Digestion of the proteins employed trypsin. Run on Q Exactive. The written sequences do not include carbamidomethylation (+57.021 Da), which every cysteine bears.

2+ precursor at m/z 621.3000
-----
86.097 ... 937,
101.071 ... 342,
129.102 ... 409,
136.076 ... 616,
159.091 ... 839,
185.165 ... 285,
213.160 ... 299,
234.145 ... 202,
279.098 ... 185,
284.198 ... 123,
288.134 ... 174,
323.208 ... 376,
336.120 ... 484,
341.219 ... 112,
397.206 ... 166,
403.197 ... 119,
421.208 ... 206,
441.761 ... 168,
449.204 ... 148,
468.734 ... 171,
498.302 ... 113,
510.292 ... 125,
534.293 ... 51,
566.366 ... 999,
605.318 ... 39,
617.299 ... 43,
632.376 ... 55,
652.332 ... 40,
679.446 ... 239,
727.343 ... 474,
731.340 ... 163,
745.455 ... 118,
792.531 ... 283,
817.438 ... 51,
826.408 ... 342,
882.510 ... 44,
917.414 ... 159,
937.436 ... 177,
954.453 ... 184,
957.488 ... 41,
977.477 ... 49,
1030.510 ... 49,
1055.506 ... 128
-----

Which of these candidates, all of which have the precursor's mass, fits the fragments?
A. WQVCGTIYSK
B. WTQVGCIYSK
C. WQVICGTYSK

Final answer: B, WTQVGCIYSK. The b and y ion matches total 4 for A, 8 for B and 3 for C.

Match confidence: 99%
Fragment ions: y2+ (234.145), y3+ (397.206), y4+ (510.292), y6+ (727.343), y7+ (826.408), y8+ (954.453), y9+ (1055.506), b2+ (288.134), y1-H2O+ (129.102), y8-NH3+ (937.436), y8-H2O++ (468.734), L/I immonium (86.097), Q immonium (101.071), Y immonium (136.076), W immonium (159.091)